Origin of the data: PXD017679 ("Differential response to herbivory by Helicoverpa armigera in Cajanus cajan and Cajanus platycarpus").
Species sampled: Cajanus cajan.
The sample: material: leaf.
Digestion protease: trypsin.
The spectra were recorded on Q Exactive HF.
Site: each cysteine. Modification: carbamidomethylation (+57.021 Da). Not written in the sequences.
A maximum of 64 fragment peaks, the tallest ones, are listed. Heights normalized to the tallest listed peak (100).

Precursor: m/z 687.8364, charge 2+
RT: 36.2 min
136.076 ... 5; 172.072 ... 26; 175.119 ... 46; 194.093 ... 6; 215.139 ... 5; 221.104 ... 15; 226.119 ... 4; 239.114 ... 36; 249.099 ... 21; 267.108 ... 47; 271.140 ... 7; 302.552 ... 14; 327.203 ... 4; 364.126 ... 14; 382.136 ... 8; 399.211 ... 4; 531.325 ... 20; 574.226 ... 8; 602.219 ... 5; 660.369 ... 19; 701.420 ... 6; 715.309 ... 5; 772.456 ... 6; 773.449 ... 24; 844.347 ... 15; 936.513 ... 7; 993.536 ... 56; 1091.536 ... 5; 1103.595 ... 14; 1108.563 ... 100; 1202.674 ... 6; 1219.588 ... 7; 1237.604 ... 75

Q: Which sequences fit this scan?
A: HEDGYLEIKDR
Match probability: 0.99
Other possibilities: nothing close

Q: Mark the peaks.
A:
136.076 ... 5 imm. Y; 172.072 ... 26 unknown; 175.119 ... 46 y(1); 194.093 ... 6 unknown; 215.139 ... 5 unknown; 221.104 ... 15 unknown; 226.119 ... 4 unknown; 239.114 ... 36 a(2); 249.099 ... 21 b(2)-18; 267.108 ... 47 b(2); 271.140 ... 7 unknown; 302.552 ... 14 unknown; 327.203 ... 4 unknown; 364.126 ... 14 b(3)-18; 382.136 ... 8 b(3); 399.211 ... 4 unknown; 531.325 ... 20 y(4); 574.226 ... 8 a(5); 602.219 ... 5 b(5); 660.369 ... 19 y(5); 701.420 ... 6 unknown; 715.309 ... 5 b(6); 772.456 ... 6 unknown; 773.449 ... 24 y(6); 844.347 ... 15 b(7); 936.513 ... 7 y(7); 993.536 ... 56 y(8); 1091.536 ... 5 y(9)-17; 1103.595 ... 14 unknown; 1108.563 ... 100 y(9); 1202.674 ... 6 unknown; 1219.588 ... 7 y(10)-18; 1237.604 ... 75 y(10)

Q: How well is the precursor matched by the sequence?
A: The m/z should be 687.8360 in theory, so the error is +0.5 ppm.

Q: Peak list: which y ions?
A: y1, y4, y5, y6, y7, y8, y9 and y10.

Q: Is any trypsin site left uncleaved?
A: Missed cleavage count: 1; located after K9.